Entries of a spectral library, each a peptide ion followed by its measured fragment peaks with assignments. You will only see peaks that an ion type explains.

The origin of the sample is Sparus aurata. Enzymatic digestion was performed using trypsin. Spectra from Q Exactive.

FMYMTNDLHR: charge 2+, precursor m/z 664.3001
104.0532 <24> = Imm-M
120.0809 <66> = Imm-F
136.0755 <61> = Imm-Y
175.1184 <51> = y1
251.1208 <100> = a2
279.1148 <50> = b2
425.2599 <31> = y3
654.3306 <30> = y5
755.3776 <38> = y6
886.4149 <61> = y7
Certainty: 0.99

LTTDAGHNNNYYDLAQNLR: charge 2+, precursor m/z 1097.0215
530.3036 <35> = y4
601.3421 <47> = y5
668.3325 <45> = a7
696.3286 <34> = b7
714.4219 <100> = y6
817.8855 <52> = y13 2+
829.4496 <28> = y7
992.5090 <41> = y8
1088.5024 <46> = parent-NH3 2+
1155.5750 <28> = y9
1383.6625 <50> = y11
1480.6653 <30> = y12-NH3
1497.7018 <72> = y12
Certainty: 0.99